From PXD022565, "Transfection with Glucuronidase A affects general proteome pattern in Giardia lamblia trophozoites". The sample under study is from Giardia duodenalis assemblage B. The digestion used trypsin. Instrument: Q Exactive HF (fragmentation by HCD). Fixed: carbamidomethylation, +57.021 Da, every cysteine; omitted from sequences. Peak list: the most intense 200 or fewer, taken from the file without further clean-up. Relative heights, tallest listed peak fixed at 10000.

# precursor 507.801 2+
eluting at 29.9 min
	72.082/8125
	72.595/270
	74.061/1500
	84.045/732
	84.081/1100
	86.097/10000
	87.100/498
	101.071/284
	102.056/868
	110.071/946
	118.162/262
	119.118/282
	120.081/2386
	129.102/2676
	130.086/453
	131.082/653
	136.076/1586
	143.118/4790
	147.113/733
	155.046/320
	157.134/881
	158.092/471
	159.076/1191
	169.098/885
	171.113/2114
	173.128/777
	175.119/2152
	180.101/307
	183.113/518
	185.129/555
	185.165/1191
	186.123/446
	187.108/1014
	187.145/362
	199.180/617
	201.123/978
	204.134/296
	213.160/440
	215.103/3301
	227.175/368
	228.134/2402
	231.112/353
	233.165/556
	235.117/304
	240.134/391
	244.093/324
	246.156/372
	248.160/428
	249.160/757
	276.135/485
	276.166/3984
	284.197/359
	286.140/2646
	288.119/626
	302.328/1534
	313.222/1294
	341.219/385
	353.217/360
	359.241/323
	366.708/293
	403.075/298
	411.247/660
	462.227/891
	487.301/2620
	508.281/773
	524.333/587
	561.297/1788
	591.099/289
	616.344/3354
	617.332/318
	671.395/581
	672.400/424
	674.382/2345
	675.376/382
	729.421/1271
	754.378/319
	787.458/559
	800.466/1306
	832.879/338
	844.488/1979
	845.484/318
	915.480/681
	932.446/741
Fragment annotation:
175.119	y1 +R
276.166	y2 +T
462.227	y4 +AD
561.297	y5 +V
674.382	y6 +L
787.458	y7 +I
844.488	y8 +G
171.113	b2 +AV
228.134	b3 +G
341.219	b4 +I
158.092	y1-NH3
143.118	a2
313.222	a4
185.165	int. LV-CO
199.180	int. IL-CO
213.160	int. LV
227.175	int. IL
284.197	int. GIL
288.119	int. ADT
72.082	immonium V
74.061	immonium T
86.097	immonium L/I
87.100	immonium L/I 13C
845.484	y8 13C
ID: AVGILVADTR
Assignment confidence: confident, 99%
Competing matches: -
Mods: none; Calculated monoisotopic mass: 1013.5869 Da; Matched intensity: 50%; Bonds covered: 7 of 9; Precursor neutral mass: 1013.587 Da; Order not fixed by the main ion series: A1-V2, A7-D8
Another precursor seems to contribute: VDALEGALAR, 2+, precursor 507.78. Ions: b2 215.103, y2 246.156, b3 286.140, y3 359.241, y5 487.301, y6 616.344, y7 729.421, y8 800.466